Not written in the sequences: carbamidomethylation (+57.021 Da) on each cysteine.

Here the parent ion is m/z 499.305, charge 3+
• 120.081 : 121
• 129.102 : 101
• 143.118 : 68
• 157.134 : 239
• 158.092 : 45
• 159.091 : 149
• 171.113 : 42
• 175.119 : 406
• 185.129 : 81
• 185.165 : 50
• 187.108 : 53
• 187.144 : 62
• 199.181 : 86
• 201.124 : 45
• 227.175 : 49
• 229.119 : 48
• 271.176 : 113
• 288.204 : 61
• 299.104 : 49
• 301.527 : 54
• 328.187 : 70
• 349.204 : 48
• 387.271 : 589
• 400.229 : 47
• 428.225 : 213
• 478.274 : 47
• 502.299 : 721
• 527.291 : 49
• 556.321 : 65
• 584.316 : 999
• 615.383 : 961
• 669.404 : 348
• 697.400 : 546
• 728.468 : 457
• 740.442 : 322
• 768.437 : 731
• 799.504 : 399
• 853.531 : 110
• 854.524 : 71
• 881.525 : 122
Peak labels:
- 175.119: y(1)
- 288.204: y(2)
- 387.271: y(3)
- 502.299: y(4)
- 615.383: y(5)
- 728.468: y(6)
- 799.504: y(7)
- 428.225: b(4)
- 527.291: b(5)
- 584.316: b(6)
- 697.400: b(7)
- 349.204: b(7)(2+)
- 768.437: b(8)
- 881.525: b(9)
- 158.092: y(1)-NH3
- 271.176: y(2)-NH3
- 400.229: a(4)
- 556.321: a(6)
- 669.404: a(7)
- 740.442: a(8)
- 853.531: a(9)
- 143.118: int. GL-CO
- 157.134: int. LA-CO
- 171.113: int. GL
- 185.129: int. LA
- 199.181: int. IL-CO
- 201.124: int. EV-CO
- 227.175: int. IL
- 229.119: int. EV
- 328.187: int. LDV
Peptide call: RAAEVGLAILDVLR - 99%
Elemental formula: C66H118N20O19
Calculated mass: 1494.8882 Da
Intensity explained: 91%
Bond coverage: 10 of 13
Protein: non-specific serine/threonine protein kinase (OGH68_21790, A0ABY6I9Z1)
Species: Streptomyces peucetius
Precursor neutral mass: 1494.893 Da
Order not shown by the fragments: R1-E4

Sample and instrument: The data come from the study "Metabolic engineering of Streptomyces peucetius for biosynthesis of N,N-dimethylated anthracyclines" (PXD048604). Source organism: Streptomyces peucetius subsp. caesius. Protease: trypsin. Peptides were fragmented with HCD and the spectra were recorded on Q Exactive HF.